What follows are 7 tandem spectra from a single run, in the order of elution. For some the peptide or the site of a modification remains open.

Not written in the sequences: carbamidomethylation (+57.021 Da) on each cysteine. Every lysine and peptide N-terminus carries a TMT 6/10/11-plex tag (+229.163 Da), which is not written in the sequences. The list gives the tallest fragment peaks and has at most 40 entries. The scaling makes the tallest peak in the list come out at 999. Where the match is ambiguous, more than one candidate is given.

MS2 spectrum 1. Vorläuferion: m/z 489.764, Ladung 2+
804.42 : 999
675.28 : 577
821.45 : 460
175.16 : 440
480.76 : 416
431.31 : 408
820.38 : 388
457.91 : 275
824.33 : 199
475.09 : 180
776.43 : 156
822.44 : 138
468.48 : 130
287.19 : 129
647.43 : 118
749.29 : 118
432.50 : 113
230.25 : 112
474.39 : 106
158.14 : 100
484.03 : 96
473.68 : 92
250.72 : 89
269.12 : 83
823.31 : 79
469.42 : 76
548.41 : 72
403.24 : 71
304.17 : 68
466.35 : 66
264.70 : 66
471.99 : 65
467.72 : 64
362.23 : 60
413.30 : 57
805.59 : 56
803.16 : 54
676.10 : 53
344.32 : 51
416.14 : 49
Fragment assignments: y1+ +R 175.16, y2+ +E 304.17, y4+ +PF 548.41, b1+ +G 287.19, b2+ +G 344.32, b3+ +S 431.31, b5+ +PF 675.28, b6+ +E 804.42, y1-NH3+ 158.14, b3-H2O+ 413.30, a3+ 403.24, a5+ 647.43, a6+ 776.43, prec-H2O++ 480.76, b3+ iso1 432.50, b5+ iso1 676.10, b6+ iso1 805.59
Likeliest peptide: GGSPFER - moderate

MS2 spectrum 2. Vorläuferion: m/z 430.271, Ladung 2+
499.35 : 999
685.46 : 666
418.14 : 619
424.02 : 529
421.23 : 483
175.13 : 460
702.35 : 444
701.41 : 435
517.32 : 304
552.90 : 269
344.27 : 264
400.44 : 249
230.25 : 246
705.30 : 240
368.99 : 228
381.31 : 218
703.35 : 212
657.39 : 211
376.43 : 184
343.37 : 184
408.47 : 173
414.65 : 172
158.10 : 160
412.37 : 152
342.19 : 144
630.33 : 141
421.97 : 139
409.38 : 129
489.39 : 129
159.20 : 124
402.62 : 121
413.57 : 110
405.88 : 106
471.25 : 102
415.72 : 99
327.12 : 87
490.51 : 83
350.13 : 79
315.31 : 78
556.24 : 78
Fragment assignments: -
Likeliest peptide: unassigned

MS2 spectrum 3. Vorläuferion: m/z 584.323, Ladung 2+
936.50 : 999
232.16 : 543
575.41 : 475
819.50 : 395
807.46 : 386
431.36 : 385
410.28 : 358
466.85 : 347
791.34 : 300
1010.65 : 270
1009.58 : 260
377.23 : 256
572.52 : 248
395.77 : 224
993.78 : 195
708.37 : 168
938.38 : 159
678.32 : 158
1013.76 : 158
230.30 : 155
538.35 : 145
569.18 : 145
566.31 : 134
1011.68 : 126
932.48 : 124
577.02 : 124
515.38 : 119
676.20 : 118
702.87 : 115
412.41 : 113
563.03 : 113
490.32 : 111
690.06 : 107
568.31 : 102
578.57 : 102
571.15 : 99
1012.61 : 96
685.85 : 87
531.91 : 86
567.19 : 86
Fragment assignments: y2+ +GR 232.16, y6+ 678.32, y7+ +I 791.34, b1+ +F 377.23, b2+ +I 490.32, b4+ +SM 708.37, b5+ +V 807.46, b6+ +E 936.50, prec-H2O++ 575.41
Likeliest peptide: FISMVEGR - strong
Theoretical neutral mass: 1166.6321 Da

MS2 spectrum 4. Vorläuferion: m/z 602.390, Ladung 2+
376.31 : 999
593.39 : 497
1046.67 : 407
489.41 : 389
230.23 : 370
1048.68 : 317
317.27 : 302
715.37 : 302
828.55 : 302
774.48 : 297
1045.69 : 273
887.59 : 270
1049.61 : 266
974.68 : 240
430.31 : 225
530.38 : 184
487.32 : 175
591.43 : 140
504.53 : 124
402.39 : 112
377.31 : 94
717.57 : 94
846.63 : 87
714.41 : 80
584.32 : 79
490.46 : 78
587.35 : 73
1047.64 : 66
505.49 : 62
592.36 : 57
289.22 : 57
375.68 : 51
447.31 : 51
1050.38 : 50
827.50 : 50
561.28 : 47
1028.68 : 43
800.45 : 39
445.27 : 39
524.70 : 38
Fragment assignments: y1+ +K 376.31, y2+ +I 489.41, y4+ +DL 717.57, y5+ +G 774.48, y6+ +L 887.59, b1+ +S 317.27, b2+ +L 430.31, b3+ +G 487.32, b5+ +DL 715.37, b6+ +I 828.55, b4-H2O+ 584.32, a1+ 289.22, a2+ 402.39, a6+ 800.45, prec-H2O++ 593.39, y1+ iso1 377.31, y2+ iso1 490.46
Likeliest peptide: SLGDLIK - moderate

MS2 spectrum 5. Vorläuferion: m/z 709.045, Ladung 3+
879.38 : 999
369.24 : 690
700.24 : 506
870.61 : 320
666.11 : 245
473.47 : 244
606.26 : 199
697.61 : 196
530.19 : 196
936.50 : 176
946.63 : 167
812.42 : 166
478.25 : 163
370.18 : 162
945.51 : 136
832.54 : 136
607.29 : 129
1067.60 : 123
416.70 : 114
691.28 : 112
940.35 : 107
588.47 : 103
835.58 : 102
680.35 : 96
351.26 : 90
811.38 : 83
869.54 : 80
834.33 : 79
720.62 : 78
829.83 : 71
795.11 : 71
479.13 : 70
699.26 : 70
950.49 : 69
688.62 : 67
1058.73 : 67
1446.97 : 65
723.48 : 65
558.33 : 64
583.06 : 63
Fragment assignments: y3+ +PPR 369.24, y6+ +PDV 680.35, y10+ 1067.60, b6+ 832.54, b6++ 416.70, b7+ +I 945.51, b7++ 473.47, b8+ +L 1058.73, b9++ +G 558.33, b11++ +NT 666.11, b12++ +D 723.48, b15++ +PDV 879.38, y3-H2O+ 351.26, b10-H2O++ 606.26, y3+ iso1 370.18
Likeliest peptide: SMEIAAILGNTDPDVPPR - strong
Theoretical neutral mass: 2124.1088 Da

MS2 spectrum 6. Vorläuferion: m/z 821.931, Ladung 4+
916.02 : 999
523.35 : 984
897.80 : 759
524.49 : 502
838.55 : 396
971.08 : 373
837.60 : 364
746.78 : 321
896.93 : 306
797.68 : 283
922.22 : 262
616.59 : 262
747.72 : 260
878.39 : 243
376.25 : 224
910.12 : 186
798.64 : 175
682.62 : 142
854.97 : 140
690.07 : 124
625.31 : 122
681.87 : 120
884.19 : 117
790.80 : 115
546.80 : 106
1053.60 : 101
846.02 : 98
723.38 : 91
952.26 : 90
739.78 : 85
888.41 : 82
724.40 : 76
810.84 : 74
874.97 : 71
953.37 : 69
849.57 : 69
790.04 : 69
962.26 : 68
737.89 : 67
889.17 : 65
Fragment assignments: y1+ +K 376.25, y2+ +F 523.35, y4+ +SL 723.38, y11++ 690.07, y13++ +TN 797.68, y15++ +SI 897.80, y16++ +E 962.26, b13++ 790.04, b15++ +IT 896.93, b14-H2O++ 837.60, y12++ or b12++ 746.78
Likeliest peptide: ELSQADFASAIESITNPEEGTAASLFK - strong
Theoretical neutral mass: 3283.6866 Da

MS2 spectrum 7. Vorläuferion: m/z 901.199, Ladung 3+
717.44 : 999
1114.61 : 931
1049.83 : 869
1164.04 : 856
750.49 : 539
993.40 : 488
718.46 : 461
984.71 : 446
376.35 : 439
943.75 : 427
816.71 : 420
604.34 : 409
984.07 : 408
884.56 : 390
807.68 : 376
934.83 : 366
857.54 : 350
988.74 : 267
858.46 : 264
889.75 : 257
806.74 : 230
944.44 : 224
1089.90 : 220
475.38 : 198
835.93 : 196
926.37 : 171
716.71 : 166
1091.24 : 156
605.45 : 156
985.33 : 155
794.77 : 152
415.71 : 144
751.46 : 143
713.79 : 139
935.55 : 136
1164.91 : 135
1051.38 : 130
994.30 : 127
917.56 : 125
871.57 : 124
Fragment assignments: y1+ +K 376.35, y2+ +V 475.38, y3+ +E 604.34, y4+ +L 717.44, y5+ +V 816.71, y6+ +T 917.56, y7+ +A 988.74, y8+ +T 1089.90, b5++ 415.71, b11++ 750.49, b13++ +LT 857.54, b16++ +ATV 993.40, b17++ +L 1049.83, b18++ +E 1114.61, b19++ +V 1164.04, b15-H2O++ 934.83, b15++ or b6+ 943.75, y3+ iso1 605.45, y4+ iso1 718.46
Likeliest peptide: TLRDDISLINELTATVLEVK - very strong
Theoretical neutral mass: 2700.5679 Da

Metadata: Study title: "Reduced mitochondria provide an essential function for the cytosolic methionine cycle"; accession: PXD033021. Sampled organism(s): Paratrimastix pyriformis. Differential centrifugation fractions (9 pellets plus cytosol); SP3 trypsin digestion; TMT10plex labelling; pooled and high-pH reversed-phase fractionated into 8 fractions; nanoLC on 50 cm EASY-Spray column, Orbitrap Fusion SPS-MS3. Sample details: material: cells; tmt channels: differential centrifugation subcellular fractions (LOPIT). Cleaved with trypsin. For these measurements the instrument was Orbitrap Fusion and fragmentation was done by CID. Fragment masses are of low resolution, good to about 0.5 m/z.